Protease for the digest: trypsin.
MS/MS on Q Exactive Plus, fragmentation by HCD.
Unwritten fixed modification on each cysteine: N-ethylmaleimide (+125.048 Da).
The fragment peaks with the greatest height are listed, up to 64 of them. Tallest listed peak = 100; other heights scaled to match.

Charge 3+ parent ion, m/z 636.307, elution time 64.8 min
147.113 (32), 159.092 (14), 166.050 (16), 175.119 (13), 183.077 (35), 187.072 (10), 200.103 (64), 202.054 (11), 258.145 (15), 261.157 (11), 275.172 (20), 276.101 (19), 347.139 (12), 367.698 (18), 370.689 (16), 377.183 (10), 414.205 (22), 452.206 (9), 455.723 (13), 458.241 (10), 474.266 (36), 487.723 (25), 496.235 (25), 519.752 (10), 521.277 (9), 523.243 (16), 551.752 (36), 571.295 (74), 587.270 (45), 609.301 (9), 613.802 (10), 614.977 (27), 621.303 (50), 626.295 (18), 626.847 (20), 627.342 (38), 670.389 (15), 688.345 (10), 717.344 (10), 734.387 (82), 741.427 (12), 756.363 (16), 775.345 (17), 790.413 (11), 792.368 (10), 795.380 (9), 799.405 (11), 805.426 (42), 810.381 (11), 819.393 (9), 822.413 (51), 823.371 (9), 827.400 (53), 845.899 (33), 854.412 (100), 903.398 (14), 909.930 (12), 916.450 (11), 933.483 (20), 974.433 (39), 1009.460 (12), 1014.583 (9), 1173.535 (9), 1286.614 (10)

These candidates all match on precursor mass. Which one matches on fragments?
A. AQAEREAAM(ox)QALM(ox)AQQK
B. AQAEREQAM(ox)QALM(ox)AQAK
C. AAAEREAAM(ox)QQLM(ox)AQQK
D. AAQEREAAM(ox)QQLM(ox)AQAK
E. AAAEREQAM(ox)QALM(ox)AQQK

Answer: A (AQAEREAAM(ox)QALM(ox)AQQK). Count the b and y ions that match: 19 for A, 3 for B, 10 for C, 9 for D and 17 for E.

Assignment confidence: 0.99
Fragment annotation: 147.11 -> y1, 183.08 -> b2-NH3, 200.10 -> b2, 258.15 -> y2-NH3, 275.17 -> y2, 276.10 -> int M(ox)Q, 347.14 -> int AM(ox)Q, 367.70 -> y6^2+, 414.21 -> b8^2+, 474.27 -> y4, 487.72 -> b9^2+, 551.75 -> b10^2+, 587.27 -> b11^2+, 614.98 -> parent-CH4SO^3+, 621.30 -> y5, 670.39 -> y6-CH4SO, 734.39 -> y6, 741.43 -> y7-CH4SO, 756.36 -> b7, 799.41 -> a8, 805.43 -> y7, 810.38 -> b8-NH3, 822.41 -> y15-CH4SO^2+, 827.40 -> b8, 845.90 -> y15-NH3^2+, 854.41 -> y15^2+, 909.93 -> y16-NH3^2+, 916.45 -> y8-NH3, 933.48 -> y8, 974.43 -> b9, 1173.54 -> b11, 1286.61 -> b12